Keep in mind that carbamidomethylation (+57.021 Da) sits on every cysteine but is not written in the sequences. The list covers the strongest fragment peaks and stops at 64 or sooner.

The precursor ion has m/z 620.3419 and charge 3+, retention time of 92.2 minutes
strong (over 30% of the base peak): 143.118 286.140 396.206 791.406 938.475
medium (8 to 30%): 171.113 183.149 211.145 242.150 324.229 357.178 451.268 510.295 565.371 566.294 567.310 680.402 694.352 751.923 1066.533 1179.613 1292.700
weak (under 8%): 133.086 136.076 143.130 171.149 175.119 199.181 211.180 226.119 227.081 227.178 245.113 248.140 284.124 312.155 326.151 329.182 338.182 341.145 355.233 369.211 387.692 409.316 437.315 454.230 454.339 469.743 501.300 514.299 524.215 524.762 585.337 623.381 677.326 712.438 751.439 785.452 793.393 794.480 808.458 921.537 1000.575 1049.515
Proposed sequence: GIDAPILLQFPQDIYR
Estimated probability: 99%
Alternatives: none
Modified residues: none | Matched intensity: 87% | Bonds covered: 14 of 15 | Observed mass: 1858.004 Da
What each peak is: 175.119 y1 +R; 338.182 y2 +Y; 451.268 y3 +I; 566.294 y4 +D; 694.352 y5 +Q; 791.406 y6 +P; 396.206 y6^2; 938.475 y7 +F; 469.743 y7^2; 1066.533 y8 +Q; 1179.613 y9 +L; 1292.700 y10 +L; 751.923 y12^2 +PI; 171.113 b2 +GI; 286.140 b3 +D; 357.178 b4 +A; 454.230 b5 +P; 567.310 b6 +I; 680.402 b7 +L; 921.537 b9 +LQ; 677.326 y5-NH3; 387.692 y6-NH3^2; 1049.515 y8-NH3; 524.762 y8-H2O^2; 143.118 a2; 329.182 a4; 183.149 int PI-CO; 199.181 int IL-CO; 211.145 int PI; 226.119 int PQ; 227.178 int IL; 242.150 int LQ; 284.124 int DAP; 324.229 int PIL; 341.145 int PQD; 355.233 int LLQ; 437.315 int PILL; 565.371 int PILLQ; 712.438 int PILLQF; 136.076 immonium Y

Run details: Organisms in this study: Caenorhabditis briggsae and Pristionchus pacificus. Recorded for this sample: material: whole animals (gravid adults); genotype: wild type; treatment: IgG control (rabbit IgG); time: adult; extract: immunoprecipitation. The peptides come from proteins digested with trypsin. Fragmentation by HCD; spectra measured on Q Exactive Plus.